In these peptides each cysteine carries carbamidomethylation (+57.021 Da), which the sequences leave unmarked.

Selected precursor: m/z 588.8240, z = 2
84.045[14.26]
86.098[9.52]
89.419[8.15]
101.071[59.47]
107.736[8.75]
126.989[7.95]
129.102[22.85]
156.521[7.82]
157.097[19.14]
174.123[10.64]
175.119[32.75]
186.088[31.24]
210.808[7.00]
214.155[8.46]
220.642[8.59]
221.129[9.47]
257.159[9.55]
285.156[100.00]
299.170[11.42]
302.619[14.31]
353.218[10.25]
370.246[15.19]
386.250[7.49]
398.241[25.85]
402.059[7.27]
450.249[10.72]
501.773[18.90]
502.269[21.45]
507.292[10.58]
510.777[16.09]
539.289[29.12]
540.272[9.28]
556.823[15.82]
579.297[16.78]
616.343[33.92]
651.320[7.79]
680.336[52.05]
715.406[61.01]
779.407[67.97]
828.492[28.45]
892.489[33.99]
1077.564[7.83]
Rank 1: VGQIVTEM(ox)RK (prob. 99%)
Elemental formula: C49H89N15O16S
Calculated mass: 1175.6332 Da
Precursor mass error: +0.2 ppm
Cleavages seen: 7 of 9
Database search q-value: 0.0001
Fragment assignments: imm. E-H2O (84.05); imm. L/I (86.10); imm. Q (101.07); a2 (129.10); b2 (157.10); GQ internal (186.09); a3 (257.16); b3 (285.16); GQI internal (299.17); a4 (370.25); y3-CH4SO (386.25); b4 (398.24); y3 (450.25); y8-H2O++ (501.77); y8-NH3++ (502.27); y9-CH4SO++ (507.29); y8++ (510.78); y9++ (539.29); prec-CH4SO++ (556.82); y4 (579.30); y5-CH4SO (616.34); y5 (680.34); y6-CH4SO (715.41); y6 (779.41); y7-CH4SO (828.49); y7 (892.49); y9 (1077.56)

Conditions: Source species: Aspergillus brasiliensis CBS 101740. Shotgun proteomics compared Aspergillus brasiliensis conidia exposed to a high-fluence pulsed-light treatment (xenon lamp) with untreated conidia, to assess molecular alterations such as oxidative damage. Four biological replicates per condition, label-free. Recorded for this sample: strain: CBS 101740; material: conidia; treatment: pulsed light; dose: 1.24 J/cm2. The enzyme used for digestion was trypsin. Data were collected on Q Exactive HF.